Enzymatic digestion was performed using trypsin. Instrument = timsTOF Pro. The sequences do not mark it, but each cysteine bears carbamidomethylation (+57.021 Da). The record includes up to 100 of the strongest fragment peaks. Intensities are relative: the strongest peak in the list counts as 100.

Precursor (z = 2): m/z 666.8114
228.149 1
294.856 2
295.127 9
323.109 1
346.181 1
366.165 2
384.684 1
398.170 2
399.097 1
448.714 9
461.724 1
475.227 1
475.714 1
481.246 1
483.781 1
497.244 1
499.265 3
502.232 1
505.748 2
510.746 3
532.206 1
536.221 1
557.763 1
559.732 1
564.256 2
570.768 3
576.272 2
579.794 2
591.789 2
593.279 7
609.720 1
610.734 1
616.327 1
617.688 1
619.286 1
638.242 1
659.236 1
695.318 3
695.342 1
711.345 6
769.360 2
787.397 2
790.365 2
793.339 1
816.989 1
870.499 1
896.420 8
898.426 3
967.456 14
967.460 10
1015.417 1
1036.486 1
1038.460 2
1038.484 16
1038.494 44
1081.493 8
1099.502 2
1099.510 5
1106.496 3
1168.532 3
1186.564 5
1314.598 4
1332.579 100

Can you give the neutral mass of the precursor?
Applying (m/z − 1.00728) × 2 yields 1331.608 Da.

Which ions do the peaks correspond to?
1038.494: b11; 967.460: b10; 295.127: y2; 448.714: b9²⁺; 896.420: b9; 593.279: b12²⁺; 711.345: b7; 1168.532: b12-NH3; 510.746: b11-H2O²⁺; 499.265: b5; 366.165: y3; 475.714: b10-NH3²⁺; 384.684: b8²⁺; 228.149: b2; 481.246: b5-H2O; 475.227: b10-H2O²⁺

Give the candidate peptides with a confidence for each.
1. ARPSSPDGQAAFE | 99%

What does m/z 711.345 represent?
m/z 711.345: b7, the first 7 residues (ARPSSPD), charge 1+.

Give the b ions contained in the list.
b2, b5, b7, b8, b9, b10, b11 and b12.